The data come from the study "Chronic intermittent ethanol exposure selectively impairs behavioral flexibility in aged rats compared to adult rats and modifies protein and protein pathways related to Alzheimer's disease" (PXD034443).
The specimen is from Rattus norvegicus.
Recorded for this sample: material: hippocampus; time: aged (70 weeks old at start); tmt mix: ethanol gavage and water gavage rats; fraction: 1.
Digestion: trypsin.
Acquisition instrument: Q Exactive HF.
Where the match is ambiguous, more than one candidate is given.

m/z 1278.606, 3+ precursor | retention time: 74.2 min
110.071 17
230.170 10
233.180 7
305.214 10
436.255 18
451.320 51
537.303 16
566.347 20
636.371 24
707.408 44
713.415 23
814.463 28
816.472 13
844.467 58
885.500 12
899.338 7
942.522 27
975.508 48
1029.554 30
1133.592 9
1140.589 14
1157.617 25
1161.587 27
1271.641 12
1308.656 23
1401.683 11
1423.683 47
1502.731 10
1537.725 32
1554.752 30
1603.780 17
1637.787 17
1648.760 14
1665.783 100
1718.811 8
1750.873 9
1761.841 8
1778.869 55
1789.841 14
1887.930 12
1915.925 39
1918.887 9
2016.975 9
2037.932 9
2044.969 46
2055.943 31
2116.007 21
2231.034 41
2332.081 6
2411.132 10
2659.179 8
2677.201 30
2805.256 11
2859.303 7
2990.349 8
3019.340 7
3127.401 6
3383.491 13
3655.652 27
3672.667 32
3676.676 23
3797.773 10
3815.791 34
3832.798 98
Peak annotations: y1 451.320, y2 566.347, y3 713.415, y4 814.463, y5 885.500, y6 942.522, y7 1029.554, y8 1157.617, y10 1401.683, y11 1502.731, y12 1603.780, y13 1718.811, y14 1789.841, y15 1918.887, y16 2055.943, y19 2411.132, y22 2859.303, y23 2990.349, y24 3127.401, b1 436.255, b2 537.303, b3 636.371, b4 707.408, b5 844.467, b6 975.508, b7 1161.587, b8 1308.656, b9 1423.683, b10 1537.725, b11 1665.783, b12 1778.869, b13 1915.925, b14 2044.969, b15 2116.007, b16 2231.034, b17 2332.081, b20 2677.201, b21 2805.256, b27 3383.491, y8-NH3 1140.589, y16-H2O 2037.932, b11-NH3 1648.760, b12-NH3 1761.841, b20-H2O 2659.179, a5 816.472, a7 1133.592, a11 1637.787, a12 1750.873, a13 1887.930, a14 2016.975, immonium H 110.071, whole tag 305.214
Candidate peptides:
1) [+304.2071]-MTVAHMWFDNQIHEADTTEDQSGATFDK[+304.2071] (99%)
Modified residues: a TMTpro tag on the N-terminus and a TMTpro tag on K28; Monoisotopic mass: 3832.7958 Da; Intensity explained: 80%; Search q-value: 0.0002; Protein: Sodium/potassium-transporting ATPase subunit alpha-2 (Atp1a2, P06686); Location: 384-411; Order taken from the database: E19-D20